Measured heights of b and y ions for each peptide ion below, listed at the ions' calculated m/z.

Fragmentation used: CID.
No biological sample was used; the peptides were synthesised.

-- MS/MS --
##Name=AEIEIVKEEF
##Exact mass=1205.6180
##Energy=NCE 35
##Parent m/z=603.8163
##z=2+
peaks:
> mass = 201.09 | I = 13 | id = b2
> mass = 295.13 | I = 5 | id = y2
> mass = 314.17 | I = 14 | id = b3
> mass = 326.17 | I = 1 | id = y5++
> mass = 392.23 | I = 1 | id = b7++
> mass = 424.17 | I = 8 | id = y3
> mass = 443.21 | I = 28 | id = b4
> mass = 447.23 | I = 1 | id = y7++
> mass = 456.76 | I = 4 | id = b8++
> mass = 503.78 | I = 43 | id = y8++
> mass = 521.28 | I = 90 | id = b9++
> mass = 552.27 | I = 79 | id = y4
> mass = 556.30 | I = 49 | id = b5
> mass = 568.30 | I = 1 | id = y9++
> mass = 651.33 | I = 77 | id = y5
> mass = 655.37 | I = 60 | id = b6
> mass = 764.42 | I = 36 | id = y6
> mass = 783.46 | I = 8 | id = b7
> mass = 893.46 | I = 38 | id = y7
> mass = 912.50 | I = 23 | id = b8
> mass = 1006.55 | I = 26 | id = y8
> mass = 1041.55 | I = 100 | id = b9

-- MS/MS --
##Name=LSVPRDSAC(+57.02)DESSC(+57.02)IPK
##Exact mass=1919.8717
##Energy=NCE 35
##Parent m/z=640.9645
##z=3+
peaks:
> mass = 201.12 | I = 1 | id = b2
> mass = 244.17 | I = 7 | id = y2
> mass = 259.14 | I = 1 | id = y4++
> mass = 277.18 | I = 1 | id = b5++
> mass = 300.19 | I = 1 | id = b3
> mass = 302.66 | I = 1 | id = y5++
> mass = 346.18 | I = 1 | id = y6++
> mass = 357.25 | I = 1 | id = y3
> mass = 378.21 | I = 1 | id = b7++
> mass = 397.24 | I = 1 | id = b4
> mass = 468.21 | I = 2 | id = y8++
> mass = 493.74 | I = 3 | id = b9++
> mass = 517.28 | I = 3 | id = y4
> mass = 548.23 | I = 10 | id = y9++
> mass = 551.25 | I = 6 | id = b10++
> mass = 553.35 | I = 1 | id = b5
> mass = 583.74 | I = 2 | id = y10++
> mass = 604.31 | I = 7 | id = y5
> mass = 615.77 | I = 6 | id = b11++
> mass = 627.26 | I = 3 | id = y11++
> mass = 659.29 | I = 4 | id = b12++
> mass = 668.37 | I = 1 | id = b6
> mass = 684.77 | I = 1 | id = y12++
> mass = 691.34 | I = 14 | id = y6
> mass = 702.81 | I = 1 | id = b13++
> mass = 755.40 | I = 3 | id = b7
> mass = 762.82 | I = 2 | id = y13++
> mass = 782.82 | I = 4 | id = b14++
> mass = 811.35 | I = 100 | id = y14++
> mass = 820.39 | I = 6 | id = y7
> mass = 826.44 | I = 7 | id = b8
> mass = 839.36 | I = 9 | id = b15++
> mass = 860.89 | I = 33 | id = y15++
> mass = 887.89 | I = 2 | id = b16++
> mass = 904.40 | I = 15 | id = y16++
> mass = 935.41 | I = 7 | id = y8
> mass = 986.47 | I = 2 | id = b9
> mass = 1095.44 | I = 1 | id = y9
> mass = 1101.50 | I = 1 | id = b10
> mass = 1166.48 | I = 1 | id = y10
> mass = 1230.54 | I = 1 | id = b11
> mass = 1253.51 | I = 1 | id = y11
> mass = 1317.57 | I = 1 | id = b12
> mass = 1368.54 | I = 1 | id = y12
> mass = 1404.61 | I = 1 | id = b13
> mass = 1524.64 | I = 1 | id = y13

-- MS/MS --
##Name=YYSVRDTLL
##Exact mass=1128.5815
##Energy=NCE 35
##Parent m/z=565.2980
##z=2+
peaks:
> mass = 245.19 | I = 6 | id = y2
> mass = 309.18 | I = 1 | id = y5++
> mass = 327.13 | I = 30 | id = b2
> mass = 335.17 | I = 1 | id = b5++
> mass = 346.23 | I = 1 | id = y3
> mass = 392.68 | I = 1 | id = b6++
> mass = 402.23 | I = 1 | id = y7++
> mass = 414.17 | I = 5 | id = b3
> mass = 443.21 | I = 4 | id = b7++
> mass = 461.26 | I = 2 | id = y4
> mass = 483.77 | I = 2 | id = y8++
> mass = 499.75 | I = 41 | id = b8++
> mass = 513.23 | I = 1 | id = b4
> mass = 617.36 | I = 11 | id = y5
> mass = 669.34 | I = 8 | id = b5
> mass = 716.43 | I = 8 | id = y6
> mass = 784.36 | I = 3 | id = b6
> mass = 803.46 | I = 100 | id = y7
> mass = 885.41 | I = 15 | id = b7
> mass = 966.53 | I = 4 | id = y8
> mass = 998.49 | I = 26 | id = b8

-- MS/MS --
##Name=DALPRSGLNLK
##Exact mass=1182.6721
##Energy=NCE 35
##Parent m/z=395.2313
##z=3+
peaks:
> mass = 147.11 | I = 1 | id = y1
> mass = 187.07 | I = 10 | id = b2
> mass = 244.17 | I = 1 | id = y4++
> mass = 260.20 | I = 1 | id = y2
> mass = 277.16 | I = 1 | id = b5++
> mass = 300.16 | I = 9 | id = b3
> mass = 316.19 | I = 1 | id = y6++
> mass = 320.67 | I = 1 | id = b6++
> mass = 349.19 | I = 1 | id = b7++
> mass = 374.24 | I = 1 | id = y3
> mass = 397.21 | I = 1 | id = b4
> mass = 405.73 | I = 1 | id = b8++
> mass = 442.77 | I = 100 | id = y8++
> mass = 462.75 | I = 1 | id = b9++
> mass = 487.32 | I = 1 | id = y4
> mass = 499.31 | I = 42 | id = y9++
> mass = 519.29 | I = 1 | id = b10++
> mass = 534.83 | I = 2 | id = y10++
> mass = 544.35 | I = 1 | id = y5
> mass = 553.31 | I = 1 | id = b5
> mass = 631.38 | I = 1 | id = y6
> mass = 640.34 | I = 1 | id = b6
> mass = 697.36 | I = 1 | id = b7
> mass = 787.48 | I = 1 | id = y7
> mass = 810.45 | I = 1 | id = b8
> mass = 924.49 | I = 1 | id = b9

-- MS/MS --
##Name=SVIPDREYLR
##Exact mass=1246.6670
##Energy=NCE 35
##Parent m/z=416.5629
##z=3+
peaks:
> mass = 175.12 | I = 1 | id = y1
> mass = 187.11 | I = 16 | id = b2
> mass = 226.14 | I = 1 | id = y3++
> mass = 288.20 | I = 1 | id = y2
> mass = 290.66 | I = 1 | id = y4++
> mass = 300.19 | I = 8 | id = b3
> mass = 334.69 | I = 1 | id = b6++
> mass = 368.71 | I = 1 | id = y5++
> mass = 397.24 | I = 1 | id = b4
> mass = 399.21 | I = 1 | id = b7++
> mass = 426.22 | I = 1 | id = y6++
> mass = 451.27 | I = 1 | id = y3
> mass = 474.75 | I = 57 | id = y7++
> mass = 480.74 | I = 1 | id = b8++
> mass = 512.27 | I = 1 | id = b5
> mass = 531.29 | I = 100 | id = y8++
> mass = 537.28 | I = 1 | id = b9++
> mass = 580.82 | I = 1 | id = y9++

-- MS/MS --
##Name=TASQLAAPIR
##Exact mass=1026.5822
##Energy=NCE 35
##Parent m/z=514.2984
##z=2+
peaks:
> mass = 173.09 | I = 11 | id = b2
> mass = 175.12 | I = 18 | id = y1
> mass = 260.12 | I = 8 | id = b3
> mass = 264.17 | I = 1 | id = y5++
> mass = 288.20 | I = 11 | id = y2
> mass = 385.26 | I = 51 | id = y3
> mass = 388.18 | I = 25 | id = b4
> mass = 428.26 | I = 31 | id = y8++
> mass = 456.29 | I = 54 | id = y4
> mass = 463.77 | I = 10 | id = y9++
> mass = 501.27 | I = 55 | id = b5
> mass = 527.33 | I = 100 | id = y5
> mass = 572.30 | I = 19 | id = b6
> mass = 640.41 | I = 74 | id = y6
> mass = 643.34 | I = 22 | id = b7
> mass = 740.39 | I = 2 | id = b8
> mass = 768.47 | I = 10 | id = y7
> mass = 853.48 | I = 10 | id = b9
> mass = 855.50 | I = 23 | id = y8
> mass = 926.54 | I = 2 | id = y9

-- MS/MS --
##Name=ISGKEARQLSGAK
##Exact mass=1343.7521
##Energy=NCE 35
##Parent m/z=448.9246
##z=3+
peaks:
> mass = 138.09 | I = 1 | id = y3++
> mass = 147.11 | I = 1 | id = y1
> mass = 201.12 | I = 3 | id = b2
> mass = 218.15 | I = 1 | id = y2
> mass = 238.15 | I = 1 | id = y5++
> mass = 258.14 | I = 1 | id = b3
> mass = 275.17 | I = 1 | id = y3
> mass = 362.20 | I = 1 | id = y4
> mass = 371.71 | I = 2 | id = b7++
> mass = 380.23 | I = 1 | id = y7++
> mass = 386.24 | I = 2 | id = b4
> mass = 415.75 | I = 38 | id = y8++
> mass = 435.74 | I = 1 | id = b8++
> mass = 475.29 | I = 1 | id = y5
> mass = 480.27 | I = 6 | id = y9++
> mass = 492.29 | I = 1 | id = b9++
> mass = 515.28 | I = 9 | id = b5
> mass = 535.80 | I = 1 | id = b10++
> mass = 544.31 | I = 4 | id = y10++
> mass = 564.31 | I = 3 | id = b11++
> mass = 572.83 | I = 39 | id = y11++
> mass = 586.32 | I = 3 | id = b6
> mass = 599.83 | I = 12 | id = b12++
> mass = 603.35 | I = 1 | id = y6
> mass = 616.34 | I = 100 | id = y12++
> mass = 742.42 | I = 1 | id = b7
> mass = 759.45 | I = 1 | id = y7
> mass = 830.48 | I = 1 | id = y8
> mass = 870.48 | I = 1 | id = b8
> mass = 959.53 | I = 1 | id = y9
> mass = 983.56 | I = 1 | id = b9
> mass = 1087.62 | I = 1 | id = y10